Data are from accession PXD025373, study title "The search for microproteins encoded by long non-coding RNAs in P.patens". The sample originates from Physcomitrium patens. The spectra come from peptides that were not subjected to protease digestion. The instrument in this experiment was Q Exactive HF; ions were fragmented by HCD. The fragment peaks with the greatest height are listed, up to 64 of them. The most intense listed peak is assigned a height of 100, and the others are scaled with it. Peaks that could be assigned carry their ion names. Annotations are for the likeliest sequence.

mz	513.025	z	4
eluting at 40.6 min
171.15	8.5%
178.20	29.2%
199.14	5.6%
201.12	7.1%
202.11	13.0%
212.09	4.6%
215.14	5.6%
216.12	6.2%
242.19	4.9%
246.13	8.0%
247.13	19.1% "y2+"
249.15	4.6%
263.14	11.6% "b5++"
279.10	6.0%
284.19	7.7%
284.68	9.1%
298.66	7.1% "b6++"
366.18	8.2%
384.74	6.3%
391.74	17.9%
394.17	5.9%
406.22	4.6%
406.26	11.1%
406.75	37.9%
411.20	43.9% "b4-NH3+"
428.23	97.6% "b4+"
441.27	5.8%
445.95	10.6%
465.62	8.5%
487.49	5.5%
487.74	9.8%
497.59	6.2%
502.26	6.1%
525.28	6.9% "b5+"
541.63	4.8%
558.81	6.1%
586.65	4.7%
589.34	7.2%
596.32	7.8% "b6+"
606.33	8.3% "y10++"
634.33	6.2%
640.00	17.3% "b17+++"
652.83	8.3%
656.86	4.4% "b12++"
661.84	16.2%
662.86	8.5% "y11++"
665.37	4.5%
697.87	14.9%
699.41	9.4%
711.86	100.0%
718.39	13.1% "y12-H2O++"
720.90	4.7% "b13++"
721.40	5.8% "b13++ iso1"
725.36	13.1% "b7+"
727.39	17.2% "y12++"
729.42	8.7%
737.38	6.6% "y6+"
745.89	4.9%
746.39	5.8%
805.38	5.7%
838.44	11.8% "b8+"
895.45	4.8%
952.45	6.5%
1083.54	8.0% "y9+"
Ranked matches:
- KNANPAELKFAQKQAYDL	confident
PTMs: none; Elemental formula: C92H145N25O28; Share of listed intensity explained: 39%; Measured neutral mass: 2048.071 Da